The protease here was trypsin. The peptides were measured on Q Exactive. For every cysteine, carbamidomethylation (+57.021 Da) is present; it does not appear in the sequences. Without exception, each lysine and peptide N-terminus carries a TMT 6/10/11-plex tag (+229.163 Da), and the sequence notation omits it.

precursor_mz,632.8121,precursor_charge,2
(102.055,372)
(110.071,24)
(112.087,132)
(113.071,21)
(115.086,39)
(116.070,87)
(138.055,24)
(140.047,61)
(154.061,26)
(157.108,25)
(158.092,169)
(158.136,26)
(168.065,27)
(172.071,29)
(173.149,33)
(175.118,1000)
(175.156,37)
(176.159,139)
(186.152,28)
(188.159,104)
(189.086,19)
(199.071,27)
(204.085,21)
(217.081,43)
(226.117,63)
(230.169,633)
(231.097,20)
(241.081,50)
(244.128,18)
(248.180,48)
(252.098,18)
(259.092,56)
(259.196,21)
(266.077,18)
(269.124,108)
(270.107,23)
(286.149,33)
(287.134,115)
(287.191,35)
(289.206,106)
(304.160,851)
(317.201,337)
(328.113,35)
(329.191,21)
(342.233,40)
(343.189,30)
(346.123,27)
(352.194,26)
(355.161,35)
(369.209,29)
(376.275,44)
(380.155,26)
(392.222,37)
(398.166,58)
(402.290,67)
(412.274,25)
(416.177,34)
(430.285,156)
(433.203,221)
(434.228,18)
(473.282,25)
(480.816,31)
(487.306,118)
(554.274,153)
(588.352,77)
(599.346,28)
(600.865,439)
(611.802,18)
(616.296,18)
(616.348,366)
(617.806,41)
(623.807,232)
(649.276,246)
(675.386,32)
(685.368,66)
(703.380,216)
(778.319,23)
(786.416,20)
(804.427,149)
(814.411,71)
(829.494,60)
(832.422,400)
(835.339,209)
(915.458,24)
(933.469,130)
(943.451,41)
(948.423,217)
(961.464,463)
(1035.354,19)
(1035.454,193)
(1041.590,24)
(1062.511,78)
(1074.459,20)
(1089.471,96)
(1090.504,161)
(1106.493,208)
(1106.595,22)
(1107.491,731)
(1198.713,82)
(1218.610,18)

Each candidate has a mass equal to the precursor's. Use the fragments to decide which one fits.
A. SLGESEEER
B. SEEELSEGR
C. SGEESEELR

A

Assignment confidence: 99%
Peak labels:
- 175.118: y1+
- 304.160: y2+
- 433.203: y3+
- 649.276: y5+
- 778.319: y6+
- 835.339: y7+
- 948.423: y8+
- 317.201: b1+
- 430.285: b2+
- 487.306: b3+
- 616.348: b4+
- 703.380: b5+
- 832.422: b6+
- 961.464: b7+
- 1090.504: b8+
- 157.108: y1-H2O+
- 158.092: y1-NH3+
- 286.149: y2-H2O+
- 287.134: y2-NH3+
- 416.177: y3-NH3+
- 412.274: b2-H2O+
- 685.368: b5-H2O+
- 814.411: b6-H2O+
- 943.451: b7-H2O+
- 289.206: a1+
- 402.290: a2+
- 588.352: a4+
- 675.386: a5+
- 804.427: a6+
- 933.469: a7+
- 1062.511: a8+
- 623.807: precursor-H2O++
- 189.086: int(ES-CO)
- 199.071: int(ES-H2O)
- 217.081: int(ES)
- 231.097: int(EE-CO)
- 241.081: int(EE-H2O)
- 259.092: int(EE)
- 328.113: int(ESE-H2O)
- 346.123: int(ESE)
- 102.055: imm E
- 112.087: imm R-NH3
- 230.169: intact tag